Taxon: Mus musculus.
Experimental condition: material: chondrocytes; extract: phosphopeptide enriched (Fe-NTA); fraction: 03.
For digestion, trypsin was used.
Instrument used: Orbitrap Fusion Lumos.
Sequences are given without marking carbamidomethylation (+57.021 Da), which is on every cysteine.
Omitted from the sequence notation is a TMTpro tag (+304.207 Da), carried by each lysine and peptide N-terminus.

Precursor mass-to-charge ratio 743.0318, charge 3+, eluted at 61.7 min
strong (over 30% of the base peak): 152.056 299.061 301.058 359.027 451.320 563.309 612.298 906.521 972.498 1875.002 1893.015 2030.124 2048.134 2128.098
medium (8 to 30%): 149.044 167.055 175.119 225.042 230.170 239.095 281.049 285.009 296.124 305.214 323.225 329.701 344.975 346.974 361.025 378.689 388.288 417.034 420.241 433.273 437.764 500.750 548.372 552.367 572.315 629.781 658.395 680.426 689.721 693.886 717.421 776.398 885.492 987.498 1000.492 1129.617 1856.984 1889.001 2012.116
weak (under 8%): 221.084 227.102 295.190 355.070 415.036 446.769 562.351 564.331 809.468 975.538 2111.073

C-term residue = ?
Lysine [K].

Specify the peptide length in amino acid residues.
A total of 13 residues.

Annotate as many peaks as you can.
451.320 -> y1 +K, 552.367 -> y2 +T, 680.426 -> y3 +Q, 809.468 -> y4 +E, 906.521 -> y5 +P, 433.273 -> b1 +Q, 295.190 -> b2^2 +R, 378.689 -> b3^2 +S[Phospho], 1000.492 -> b5 +PF, 500.750 -> b5^2, 975.538 -> y6-H3PO4, 1129.617 -> y8-H3PO4, 658.395 -> b3-H3PO4, 329.701 -> b3-H3PO4^2, 612.298 -> b8-H3PO4^2, 972.498 -> a5, 305.214 -> whole tag

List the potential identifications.
QRS[Phospho]PFPGS[Phospho]PEQTK (almost certain, 99%)

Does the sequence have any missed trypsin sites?
Number missed: 1, directly after R2.

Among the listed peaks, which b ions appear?
b1, b2, b3 and b5.

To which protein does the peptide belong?
tRNA (guanine-N(7)-)-methyltransferase non-catalytic subunit WDR4 (Wdr4, Q9EP82), residues 390 to 402.